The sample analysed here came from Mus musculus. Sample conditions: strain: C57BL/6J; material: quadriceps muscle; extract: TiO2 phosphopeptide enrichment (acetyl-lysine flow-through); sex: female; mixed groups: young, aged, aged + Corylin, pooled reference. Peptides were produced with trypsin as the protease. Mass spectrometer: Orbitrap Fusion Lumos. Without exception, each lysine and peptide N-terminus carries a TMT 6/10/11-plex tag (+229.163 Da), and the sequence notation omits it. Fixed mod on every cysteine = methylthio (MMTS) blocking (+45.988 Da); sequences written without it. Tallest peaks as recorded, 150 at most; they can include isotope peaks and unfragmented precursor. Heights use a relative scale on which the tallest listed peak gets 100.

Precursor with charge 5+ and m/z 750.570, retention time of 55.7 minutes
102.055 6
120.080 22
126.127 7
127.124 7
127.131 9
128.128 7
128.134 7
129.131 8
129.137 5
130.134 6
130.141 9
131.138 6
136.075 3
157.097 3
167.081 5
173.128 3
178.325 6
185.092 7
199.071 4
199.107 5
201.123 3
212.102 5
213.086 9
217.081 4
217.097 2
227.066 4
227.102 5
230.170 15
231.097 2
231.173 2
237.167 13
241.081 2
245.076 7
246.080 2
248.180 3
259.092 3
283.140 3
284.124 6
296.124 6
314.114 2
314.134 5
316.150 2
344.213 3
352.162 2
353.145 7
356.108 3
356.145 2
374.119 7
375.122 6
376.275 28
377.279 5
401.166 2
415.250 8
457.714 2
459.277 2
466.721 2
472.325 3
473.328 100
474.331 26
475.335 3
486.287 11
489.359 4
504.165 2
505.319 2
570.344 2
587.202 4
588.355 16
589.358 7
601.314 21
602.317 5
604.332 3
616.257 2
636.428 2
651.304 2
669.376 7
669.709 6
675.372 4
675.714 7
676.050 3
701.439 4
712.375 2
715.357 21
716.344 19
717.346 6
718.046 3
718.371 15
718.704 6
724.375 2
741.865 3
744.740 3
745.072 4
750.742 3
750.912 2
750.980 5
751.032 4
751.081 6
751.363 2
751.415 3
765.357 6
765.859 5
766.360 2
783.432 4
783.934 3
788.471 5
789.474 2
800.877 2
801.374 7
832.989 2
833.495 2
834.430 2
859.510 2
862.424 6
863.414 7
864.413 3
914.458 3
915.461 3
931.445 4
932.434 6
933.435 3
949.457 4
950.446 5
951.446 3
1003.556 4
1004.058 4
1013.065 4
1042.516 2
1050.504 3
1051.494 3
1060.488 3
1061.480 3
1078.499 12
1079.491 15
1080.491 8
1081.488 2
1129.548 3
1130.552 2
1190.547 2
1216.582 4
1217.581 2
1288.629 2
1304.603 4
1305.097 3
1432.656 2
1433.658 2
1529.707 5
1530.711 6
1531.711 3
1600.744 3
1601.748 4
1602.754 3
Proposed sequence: NAADNFSEPSESSGAITARDEIDAPN(deam)ASLDPK
Probability: 0.35
Lower-ranked matches: NAADNFSEPSESSGAITARDEIDAPNASLDPK with an M+1 precursor (0.20); NAADNFSEPSESSGAITAR(cit)DEIDAPNASLDPK (0.15)
Observed mass: 3747.814 Da
Peaks accounted for, assuming the first:
y2	473.33
y1	376.28
y2 isotope	474.33
F immonium	120.08
b5	715.36
b4	601.31
y3	588.36
tag ion	230.17
y2^2+	237.17
b8	1078.50
b3	486.29
reporter	127.13
PN(deam) internal	213.09
reporter	130.14
b2	415.25
reporter	129.13
reporter	128.13
PS internal	185.09
reporter	127.12
reporter	128.13
reporter	126.13
DE internal	245.08
y3 isotope	589.36
reporter	130.13
reporter	131.14
SEP-18 internal	296.12
E immonium	102.06
b7-17	932.43
b6	862.42
DAP internal	284.12
EP-28 internal	199.11
y1 isotope	377.28
y5	788.47
PS-18 internal	167.08
b4 isotope	602.32
SEP internal	314.13
reporter	129.14
EP internal	227.10
DE-18 internal	227.07
b7-18	931.45
SE-18 internal	199.07
SE internal	217.08
b7	949.46
y4	701.44
SL-28 internal	173.13
b8-17	1061.48
PS-28 internal	157.10
SL internal	201.12
b8-18	1060.49
b1	344.21
b7-17 isotope	933.44
y2 2nd isotope	475.34
a8	1050.50
a6	834.43
DE internal isotope	246.08
SEPS internal	401.17
y5 isotope	789.47
y6	859.51
y3-18	570.34
tag ion isotope	231.17
SLD internal	316.15